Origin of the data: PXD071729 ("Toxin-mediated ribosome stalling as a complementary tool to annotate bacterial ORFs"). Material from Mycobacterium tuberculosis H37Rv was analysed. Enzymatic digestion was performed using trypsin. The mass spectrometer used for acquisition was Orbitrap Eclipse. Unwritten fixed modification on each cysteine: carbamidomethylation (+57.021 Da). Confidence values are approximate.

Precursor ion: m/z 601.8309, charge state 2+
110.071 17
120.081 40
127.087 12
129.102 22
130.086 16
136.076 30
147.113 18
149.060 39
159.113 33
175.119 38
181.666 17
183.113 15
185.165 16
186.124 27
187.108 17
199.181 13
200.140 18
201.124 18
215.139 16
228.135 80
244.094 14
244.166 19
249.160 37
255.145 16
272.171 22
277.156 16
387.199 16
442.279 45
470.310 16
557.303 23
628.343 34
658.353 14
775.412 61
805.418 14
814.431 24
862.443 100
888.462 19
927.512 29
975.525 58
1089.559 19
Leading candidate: INLSFADGLPR 99%
Molecular formula: C54H87N15O16
Calculated monoisotopic mass: 1201.6455 Da
Precursor error: +1.4 ppm
Explained intensity: 55%
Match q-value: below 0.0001
Organism: Mycobacterium tuberculosis
Precursor neutral mass: 1201.647 Da
Peak annotations: imm F at 120.081, y1+ at 175.119, internal LS-H2O at 183.113, a2+ at 200.140, internal LS at 201.124, b2+ at 228.135, internal ADG at 244.094, y2-NH3+ at 255.145, y2+ at 272.171, y4+ at 442.279, y5+ at 557.303, y6+ at 628.343, y7+ at 775.412, y8+ at 862.443, y9+ at 975.525, y10+ at 1089.559